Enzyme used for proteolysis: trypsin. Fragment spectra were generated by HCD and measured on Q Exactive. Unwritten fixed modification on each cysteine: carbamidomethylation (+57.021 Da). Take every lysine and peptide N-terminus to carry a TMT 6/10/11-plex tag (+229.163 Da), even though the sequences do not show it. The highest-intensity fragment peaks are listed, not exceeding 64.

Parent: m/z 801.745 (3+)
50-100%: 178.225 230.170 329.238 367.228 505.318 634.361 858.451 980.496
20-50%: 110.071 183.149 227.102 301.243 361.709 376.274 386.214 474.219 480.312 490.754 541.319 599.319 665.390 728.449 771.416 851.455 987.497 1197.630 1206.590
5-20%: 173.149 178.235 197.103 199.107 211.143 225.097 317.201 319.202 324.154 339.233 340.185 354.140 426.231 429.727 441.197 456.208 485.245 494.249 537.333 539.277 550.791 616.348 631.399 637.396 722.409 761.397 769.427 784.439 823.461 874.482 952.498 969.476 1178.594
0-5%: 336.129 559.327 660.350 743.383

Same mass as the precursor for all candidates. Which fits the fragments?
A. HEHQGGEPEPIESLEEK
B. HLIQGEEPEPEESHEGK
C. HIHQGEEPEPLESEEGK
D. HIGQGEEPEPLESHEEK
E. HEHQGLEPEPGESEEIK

Candidate D. Tally of matched b and y ions: 5 for A, 3 for B, 3 for C, 24 for D and 3 for E.

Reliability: 0.99
Peak identities:
cleaved tag 230.170
b1 367.228
y3 634.361
y2 505.318
y5 858.451
b7 980.496
b2 480.312
b6 851.455
y1 376.274
y4 771.416
y8 1197.630
b9 1206.590
Imm-H 110.071
internal-EP 227.102
internal-PL-CO 183.149
y4++ 386.214
b7++ 490.754
y8++ 599.319
y6 987.497
b4 665.390
b5++ 361.709
b5 722.409
b6++ 426.231
a7 952.498
a9 1178.594
a6 823.461
internal-PL 211.143
b3 537.333
internal-EPL 340.185
internal-PEP 324.154
y3-H2O 616.348
y6++ 494.249
internal-EP-CO 199.107
a1 339.233
internal-SH 225.097
y6-H2O++ 485.245
a4 637.396
y5++ 429.727
b8++ 539.277
y7++ 550.791
y6-H2O 969.476
internal-ESH 354.140
internal-SH-CO 197.103
internal-ESH-H2O 336.129